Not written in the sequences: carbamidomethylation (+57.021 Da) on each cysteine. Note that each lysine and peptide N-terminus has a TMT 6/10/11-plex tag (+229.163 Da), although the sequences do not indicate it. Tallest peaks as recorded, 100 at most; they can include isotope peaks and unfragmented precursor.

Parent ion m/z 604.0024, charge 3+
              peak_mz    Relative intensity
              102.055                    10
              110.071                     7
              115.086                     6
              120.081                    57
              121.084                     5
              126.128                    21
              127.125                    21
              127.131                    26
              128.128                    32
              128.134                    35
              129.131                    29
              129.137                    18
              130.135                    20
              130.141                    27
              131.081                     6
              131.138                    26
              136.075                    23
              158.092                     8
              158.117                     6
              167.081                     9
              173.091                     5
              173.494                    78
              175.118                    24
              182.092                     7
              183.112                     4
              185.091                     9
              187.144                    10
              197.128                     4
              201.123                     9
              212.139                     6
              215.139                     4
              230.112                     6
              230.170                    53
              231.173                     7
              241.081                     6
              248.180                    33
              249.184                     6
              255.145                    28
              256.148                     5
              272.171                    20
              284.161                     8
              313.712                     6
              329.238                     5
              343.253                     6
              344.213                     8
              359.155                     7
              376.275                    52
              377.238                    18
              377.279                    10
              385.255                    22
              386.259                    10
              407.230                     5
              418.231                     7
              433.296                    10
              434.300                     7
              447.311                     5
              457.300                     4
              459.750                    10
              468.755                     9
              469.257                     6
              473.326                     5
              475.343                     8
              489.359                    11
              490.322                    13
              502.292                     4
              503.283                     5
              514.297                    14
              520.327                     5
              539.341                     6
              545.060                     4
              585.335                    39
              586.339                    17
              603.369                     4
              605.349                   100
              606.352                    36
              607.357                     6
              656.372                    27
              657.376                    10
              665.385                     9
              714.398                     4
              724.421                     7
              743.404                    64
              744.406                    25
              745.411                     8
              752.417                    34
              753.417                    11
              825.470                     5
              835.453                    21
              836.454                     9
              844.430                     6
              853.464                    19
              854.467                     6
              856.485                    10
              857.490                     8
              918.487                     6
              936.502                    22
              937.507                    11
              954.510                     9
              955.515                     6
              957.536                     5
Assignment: FLDFTTLSAAELPR - 0.99
Elemental formula: C81[13C]4H133N18[15N]O24 | Calculated monoisotopic mass: 1808.9875 Da | Error: -1.2 ppm | Matched intensity: 62% | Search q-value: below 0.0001 | Observed mass: 1808.985 Da | Residues whose order the peaks leave open: D3-F4
Annotation:
* 743.404 = y7
* 120.081 = imm F
* 230.170 = tag ion
* 585.335 = y5
* 128.134 = tag reporter
* 752.417 = b4
* 128.128 = tag reporter
* 129.131 = tag reporter
* 255.145 = y2-NH3
* 656.372 = y6
* 130.141 = tag reporter
* 127.131 = tag reporter
* 131.138 = tag reporter
* 744.406 = y7 iso1
* 175.118 = y1
* 385.255 = y3
* 936.502 = b6-H2O
* 835.453 = b5-H2O
* 127.125 = tag reporter
* 126.128 = tag reporter
* 272.171 = y2
* 130.135 = tag reporter
* 853.464 = b5
* 129.137 = tag reporter
* 377.238 = b1
* 586.339 = y5 iso1
* 514.297 = y4
* 490.322 = b2
* 937.507 = b6-H2O iso1
* 753.417 = b4 iso1
* 102.055 = imm E
* 657.376 = y6 iso1
* 187.144 = internal-TL-CO
* 386.259 = y3 iso1
* 856.485 = y8
* 836.454 = b5-H2O iso1
* 954.510 = b6
* 201.123 = internal-LS
* 745.411 = y7 iso2
* 857.490 = y8 iso1
* 158.092 = y1-NH3
* 231.173 = tag ion iso1
* 724.421 = a4
* 359.155 = internal-SAAE
* 955.515 = b6 iso1
* 854.467 = b5 iso1
* 230.112 = internal-SAA
* 121.084 = imm F iso1
* 256.148 = y2-NH3 iso1
* 825.470 = a5
* 957.536 = y9
* 215.139 = internal-TL
* 197.128 = internal-TL-H2O
* 183.112 = internal-LS-H2O

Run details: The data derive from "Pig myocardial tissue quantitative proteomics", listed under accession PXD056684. Source species: Sus scrofa domesticus. Sample details: strain: Large White; material: myocardial tissue. Digestion of the proteins employed trypsin. Mass spectrometer: Orbitrap Fusion. Fragmentation method: HCD.